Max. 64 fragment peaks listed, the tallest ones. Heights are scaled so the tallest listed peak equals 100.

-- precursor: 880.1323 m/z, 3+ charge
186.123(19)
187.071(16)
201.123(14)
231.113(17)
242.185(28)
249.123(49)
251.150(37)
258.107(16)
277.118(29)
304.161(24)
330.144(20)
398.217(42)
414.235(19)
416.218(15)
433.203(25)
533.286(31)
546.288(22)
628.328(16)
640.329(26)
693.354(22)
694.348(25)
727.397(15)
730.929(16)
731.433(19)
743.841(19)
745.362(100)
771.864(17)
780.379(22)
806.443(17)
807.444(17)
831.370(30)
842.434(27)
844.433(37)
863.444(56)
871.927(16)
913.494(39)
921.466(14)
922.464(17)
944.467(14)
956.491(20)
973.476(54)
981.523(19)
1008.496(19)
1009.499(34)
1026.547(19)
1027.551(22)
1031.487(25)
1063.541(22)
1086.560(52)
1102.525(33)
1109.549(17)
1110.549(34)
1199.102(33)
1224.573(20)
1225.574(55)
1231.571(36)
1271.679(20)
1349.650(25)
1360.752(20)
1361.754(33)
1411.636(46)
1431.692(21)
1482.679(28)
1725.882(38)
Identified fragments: {"b2": 242.185, "b4": 414.235, "y4": 533.286, "b6": 628.328, "internal PEVEGK": 640.329, "b7": 727.397, "y6": 745.362, "y23+++": 842.434, "y7": 844.433, "y15++": 863.444, "b9": 913.494, "y17++": 956.491, "y8": 973.476, "y19++": 1063.541, "y9": 1086.560, "b21-NH3++": 1110.549, "y22++": 1199.102, "y11": 1271.679, "y15": 1725.882}
Leading candidate: IKGDVDVSVPEVEGKLEVPDMNIR
Match confidence: 0.99
Mods: none
Elemental formula: C114H192N30O39S
Mass error: +2.5 ppm
Matched intensity: 38%
Backbone bonds with an ion: 13 of 23
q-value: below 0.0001
Protein's organism: Homo sapiens
Precursor neutral mass: 2637.375 Da
Residues the ladder does not order: G3-D4, S8-V9, P10-E13, G14-K15, P19-D20, M21-R24

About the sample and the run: The study covers Homo sapiens and Mus musculus. Protein digestion was performed with trypsin. The spectra were recorded on Q Exactive.